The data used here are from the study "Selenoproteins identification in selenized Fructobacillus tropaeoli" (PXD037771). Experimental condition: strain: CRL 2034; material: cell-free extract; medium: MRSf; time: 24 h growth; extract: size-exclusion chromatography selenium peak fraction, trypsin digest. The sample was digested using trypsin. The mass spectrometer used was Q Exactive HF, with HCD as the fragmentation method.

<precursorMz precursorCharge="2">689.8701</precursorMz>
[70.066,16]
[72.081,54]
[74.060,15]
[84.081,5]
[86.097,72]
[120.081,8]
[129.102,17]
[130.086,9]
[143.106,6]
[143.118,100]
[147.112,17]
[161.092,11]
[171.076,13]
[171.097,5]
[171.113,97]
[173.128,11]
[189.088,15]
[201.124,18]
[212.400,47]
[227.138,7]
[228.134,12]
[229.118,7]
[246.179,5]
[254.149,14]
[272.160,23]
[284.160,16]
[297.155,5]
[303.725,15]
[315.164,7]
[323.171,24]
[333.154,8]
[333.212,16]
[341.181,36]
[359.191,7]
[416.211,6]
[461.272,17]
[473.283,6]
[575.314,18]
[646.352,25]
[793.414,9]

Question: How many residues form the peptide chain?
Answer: Residues: 14.

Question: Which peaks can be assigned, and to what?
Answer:
m/z 147.112: y1 +K
m/z 246.179: y2 +V
m/z 333.212: y3 +S
m/z 461.272: y5 +GA
m/z 575.314: y6 +N
m/z 646.352: y7 +A
m/z 793.414: y8 +F
m/z 171.113: b2 +AV
m/z 272.160: b3 +T
m/z 359.191: b4 +S
m/z 129.102: y1-18
m/z 130.086: y1-17
m/z 315.164: y7-17(2+)
m/z 254.149: b3-18
m/z 341.181: b4-18
m/z 143.118: a2
m/z 161.092: internal TS-28
m/z 171.076: internal TS-18
m/z 173.128: internal VT-28
m/z 189.088: internal TS
m/z 201.124: internal VT
m/z 228.134: internal IN
m/z 333.154: internal NFA
m/z 416.211: internal TSIN
m/z 72.081: immonium V
m/z 74.060: immonium T
m/z 84.081: immonium K-17
m/z 86.097: immonium L/I
m/z 120.081: immonium F

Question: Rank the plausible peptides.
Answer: AVTSINFANGASVK
Confidence: almost certain, 99%

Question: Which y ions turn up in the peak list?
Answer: y1, y2, y3, y5, y6, y7 and y8.

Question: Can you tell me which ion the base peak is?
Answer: Ion: a2. m/z: 143.118. Corresponds to the first 2 residues (AV), charge 1+, minus CO.

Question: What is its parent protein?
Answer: Exopolysaccharide export protein/domain GumC/Wzc1 (GumC) (R53137_KAKDMLNK_00104, A0ABN9YNG7), residues 72 to 85.

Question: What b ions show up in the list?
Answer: b2, b3 and b4.